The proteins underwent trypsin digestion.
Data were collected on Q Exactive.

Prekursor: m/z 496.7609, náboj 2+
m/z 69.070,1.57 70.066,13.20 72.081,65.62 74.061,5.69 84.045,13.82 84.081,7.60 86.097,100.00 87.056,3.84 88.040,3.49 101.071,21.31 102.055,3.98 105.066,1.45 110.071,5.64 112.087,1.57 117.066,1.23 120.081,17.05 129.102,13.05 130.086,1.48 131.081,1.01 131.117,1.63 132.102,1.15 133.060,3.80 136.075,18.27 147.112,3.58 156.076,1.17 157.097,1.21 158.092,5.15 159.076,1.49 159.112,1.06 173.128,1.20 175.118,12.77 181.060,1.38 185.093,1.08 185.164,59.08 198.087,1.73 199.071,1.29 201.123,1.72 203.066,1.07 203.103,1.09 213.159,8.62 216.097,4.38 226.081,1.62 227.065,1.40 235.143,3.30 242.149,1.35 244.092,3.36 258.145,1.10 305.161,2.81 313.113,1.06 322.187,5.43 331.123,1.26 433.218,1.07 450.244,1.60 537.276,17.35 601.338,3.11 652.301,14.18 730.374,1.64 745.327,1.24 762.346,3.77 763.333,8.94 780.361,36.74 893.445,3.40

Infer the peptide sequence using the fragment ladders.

Converting the precursor at m/z 496.7609 (2+) to neutral mass gives 991.507 Da.

Reading from the C-terminal end, the y series starts at water plus a proton (19.018):
y1 175.118: +156.100 = R
y2 322.187: +147.069 = F
y3 450.244: +128.057 = Q
y4 537.276: +87.032 = S
y5 652.301: +115.025 = D
y6 780.361: +128.060 = Q
y7 893.445: +113.084 = L/I
From: last y ion; to: whole peptide (MH+); difference: 99.07 = V

Record: peptide VIQDSQFR, matched; mass 991.509 Da, calculated. The mass differences alone cannot distinguish L from I.

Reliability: very high
Peak annotations:
| m/z | ion |
|---|---|
| 86.097 | imm(L/I) |
| 72.081 | imm(V) |
| 185.164 | a2 |
| 780.361 | y6 |
| 101.071 | imm(Q) |
| 537.276 | y4 |
| 120.081 | imm(F) |
| 652.301 | y5 |
| 84.045 | imm(Q-NH3) |
| 175.118 | y1 |
| 763.333 | y6-NH3 |
| 213.159 | b2 |
| 322.187 | y2 |
| 158.092 | y1-NH3 |
| 216.097 | int. SQ |
| 762.346 | y6-H2O |
| 88.040 | imm(D) |
| 893.445 | y7 |
| 244.092 | int. QD |
| 305.161 | y2-NH3 |
| 198.087 | int. SQ-H2O |
| 450.244 | y3 |
| 112.087 | imm(R-NH3) |
| 242.149 | int. IQ |
| 331.123 | int. QDS |
| 433.218 | y3-NH3 |
| 203.066 | int. DS |
| 313.113 | int. QDS-H2O |